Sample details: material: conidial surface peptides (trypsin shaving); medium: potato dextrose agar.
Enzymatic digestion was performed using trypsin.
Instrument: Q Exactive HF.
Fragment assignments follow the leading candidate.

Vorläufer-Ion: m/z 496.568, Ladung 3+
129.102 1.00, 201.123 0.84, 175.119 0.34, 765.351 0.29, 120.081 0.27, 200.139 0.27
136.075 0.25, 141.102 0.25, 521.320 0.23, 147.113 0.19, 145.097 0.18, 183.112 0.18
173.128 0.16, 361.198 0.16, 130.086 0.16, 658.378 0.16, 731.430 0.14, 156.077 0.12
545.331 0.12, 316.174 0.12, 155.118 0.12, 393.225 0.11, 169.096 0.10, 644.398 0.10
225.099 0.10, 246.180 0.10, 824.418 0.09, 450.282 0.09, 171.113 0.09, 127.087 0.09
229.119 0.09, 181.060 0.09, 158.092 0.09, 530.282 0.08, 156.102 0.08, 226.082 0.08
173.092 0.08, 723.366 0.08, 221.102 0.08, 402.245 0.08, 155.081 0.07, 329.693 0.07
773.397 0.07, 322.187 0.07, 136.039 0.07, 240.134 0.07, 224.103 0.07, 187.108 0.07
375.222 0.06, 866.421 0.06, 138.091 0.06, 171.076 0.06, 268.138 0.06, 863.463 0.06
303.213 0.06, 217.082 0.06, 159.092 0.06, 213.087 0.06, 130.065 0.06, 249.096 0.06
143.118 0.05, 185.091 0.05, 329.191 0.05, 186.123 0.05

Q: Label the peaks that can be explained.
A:
- y1 +K, 147.113
- y2 +R, 303.213
- y3 +F, 450.282
- y4 +A, 521.320
- y5 +H, 658.378
- y5^2, 329.693
- b2 +DL, 229.119
- y1-H2O, 129.102
- y1-NH3, 130.086
- a2, 201.123
- Imm-F, 120.081

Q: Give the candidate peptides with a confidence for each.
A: DLQNDEDHAFRK
Confidence: confident, 99%